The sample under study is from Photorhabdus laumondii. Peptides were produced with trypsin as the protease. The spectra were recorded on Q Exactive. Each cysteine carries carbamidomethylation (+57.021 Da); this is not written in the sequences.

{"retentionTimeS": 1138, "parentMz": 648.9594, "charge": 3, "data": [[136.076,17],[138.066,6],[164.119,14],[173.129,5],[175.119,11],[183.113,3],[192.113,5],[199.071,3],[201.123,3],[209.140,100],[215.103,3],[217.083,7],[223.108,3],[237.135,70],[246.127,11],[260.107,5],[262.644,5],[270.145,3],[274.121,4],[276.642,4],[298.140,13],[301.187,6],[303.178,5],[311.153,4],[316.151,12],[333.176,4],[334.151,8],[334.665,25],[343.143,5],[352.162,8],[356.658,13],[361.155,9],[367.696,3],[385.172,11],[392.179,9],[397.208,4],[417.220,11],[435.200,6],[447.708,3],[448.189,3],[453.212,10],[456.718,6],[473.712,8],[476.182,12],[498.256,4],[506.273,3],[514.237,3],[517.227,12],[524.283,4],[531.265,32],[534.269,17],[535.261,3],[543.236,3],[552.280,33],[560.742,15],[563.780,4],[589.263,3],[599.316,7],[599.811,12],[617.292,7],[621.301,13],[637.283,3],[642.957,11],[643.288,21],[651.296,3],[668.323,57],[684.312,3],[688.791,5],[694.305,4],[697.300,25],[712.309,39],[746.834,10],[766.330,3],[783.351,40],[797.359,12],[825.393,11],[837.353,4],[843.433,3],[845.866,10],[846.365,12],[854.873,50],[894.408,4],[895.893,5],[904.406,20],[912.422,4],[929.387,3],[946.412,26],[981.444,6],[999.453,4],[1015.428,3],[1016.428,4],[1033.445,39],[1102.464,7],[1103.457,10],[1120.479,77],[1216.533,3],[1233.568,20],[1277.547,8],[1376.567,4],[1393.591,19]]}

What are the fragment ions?
175.119 y(1); 303.178 y(2); 417.220 y(3); 531.265 y(4); 668.323 y(5); 334.665 y(5)++; 783.351 y(6); 392.179 y(6)++; 946.412 y(7); 473.712 y(7)++; 1033.445 y(8); 517.227 y(8)++; 1120.479 y(9); 560.742 y(9)++; 1233.568 y(10); 1393.591 y(11); 697.300 y(11)++; 746.834 y(12)++; 797.359 y(13)++; 854.873 y(14)++; 904.406 y(15)++; 237.135 b(2); 352.162 b(3); 453.212 b(4); 552.280 b(5); 276.642 b(5)++; 712.309 b(6); 356.658 b(6)++; 825.393 b(7); 912.422 b(8); 456.718 b(8)++; 999.453 b(9); 1277.547 b(11); 514.237 y(4)-NH3; 651.296 y(5)-NH3; 766.330 y(6)-NH3; 929.387 y(7)-NH3; 1015.428 y(8)-H2O; 1016.428 y(8)-NH3; 1102.464 y(9)-H2O; 1103.457 y(9)-NH3; 1216.533 y(10)-NH3; 1376.567 y(11)-NH3; 688.791 y(11)-NH3++; 845.866 y(14)-H2O++; 846.365 y(14)-NH3++; 895.893 y(15)-NH3++; 334.151 b(3)-H2O; 435.200 b(4)-H2O; 534.269 b(5)-H2O; 694.305 b(6)-H2O; 894.408 b(8)-H2O; 447.708 b(8)-H2O++; 981.444 b(9)-H2O; 209.140 a(2); 524.283 a(5); 684.312 a(6); 642.957 precursor-H2O+++; 643.288 precursor-NH3+++; 173.129 int. TV-CO; 183.113 int. TV-H2O; 199.071 int. DT-H2O; 201.123 int. TV; 215.103 int. VD; 217.083 int. DT; 246.127 int. CI-CO; 260.107 int. VC; 274.121 int. CI; 298.140 int. VDT-H2O; 316.151 int. VDT; 343.143 int. TVC-H2O; 361.155 int. TVC; 448.189 int. CISS; 476.182 int. DTVC; 136.076 imm Y

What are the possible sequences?
HVDTVCISSYDHNNQR
Match confidence: firm

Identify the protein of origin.
Xanthine-guanine phosphoribosyltransferase (gpt, Q7N7B4), residues 54 to 69.

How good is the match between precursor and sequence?
m/z calculated: 648.9588. Resulting error: +1.0 ppm.

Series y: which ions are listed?
y1, y2, y3, y4, y5, y6, y7, y8, y9, y10, y11, y12, y13, y14 and y15.